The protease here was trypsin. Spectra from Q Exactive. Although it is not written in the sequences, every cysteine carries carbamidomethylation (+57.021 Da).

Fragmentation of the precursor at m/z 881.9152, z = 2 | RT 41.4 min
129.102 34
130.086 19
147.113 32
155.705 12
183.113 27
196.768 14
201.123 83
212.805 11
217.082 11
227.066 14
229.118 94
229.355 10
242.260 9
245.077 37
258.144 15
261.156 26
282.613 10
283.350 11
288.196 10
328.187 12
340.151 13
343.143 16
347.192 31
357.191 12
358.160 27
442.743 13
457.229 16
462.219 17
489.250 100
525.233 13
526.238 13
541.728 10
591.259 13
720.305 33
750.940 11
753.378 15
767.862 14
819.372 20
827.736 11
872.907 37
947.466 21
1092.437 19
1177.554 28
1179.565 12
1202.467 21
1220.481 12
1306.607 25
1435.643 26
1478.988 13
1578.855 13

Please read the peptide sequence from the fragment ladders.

The precursor at m/z 881.9152 with charge 2+ has a neutral mass of 1761.816 Da.

The y ions, taken from the C-terminus, build up from water plus a proton (19.018):
y1 147.113: +128.095 = K
y3 347.192: +200.079 = a gap (could be A + E, in either order)
y4 462.219: +115.027 = D
y5 591.259: +129.040 = E
y6 720.305: +129.046 = E
y7 819.372: +99.067 = V
y8 947.466: +128.094 = K
y10 1177.554: +230.088 = a gap (could be E + T, in either order)
y11 1306.607: +129.053 = E
y12 1435.643: +129.036 = E
From the last y ion up to MH+: 327.18 = an open gap

b ladder as read from the N-terminus, with a proton (1.007) as the base:
b2 229.118: +228.111 = a gap (could be D + L/I, or E + V, or M + P, in either order)
b3 328.187: +99.069 = V
b4 457.229: +129.042 = E

So far the sequence reads {228.111}VEE{230.088}KVEED{200.079}K, with masses in place of the unread parts.

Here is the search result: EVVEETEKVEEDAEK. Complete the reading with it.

EV accounts for the 228.111 gap (calc. 228.111).
TE accounts for the 230.088 gap (calc. 230.090).
AE accounts for the 200.079 gap (calc. 200.080).
Whole peptide: calculated 1761.816 Da, measured 1761.816.

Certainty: secure
Peak labels:
b2: 229.118
a2: 201.123
internal ED: 245.077
parent-H2O 2+: 872.907
y1-H2O: 129.102
y6: 720.305
y1: 147.113
y3: 347.192
y10: 1177.554
internal VEE: 358.160
y12: 1435.643
y11: 1306.607
y8: 947.466
y7: 819.372
y1-NH3: 130.086
y4: 462.219
b4: 457.229
y2-H2O: 258.144
y13 2+: 767.862
internal ED-H2O: 227.066
y5: 591.259
internal VEE-H2O: 340.151
b3: 328.187
internal ED-CO: 217.082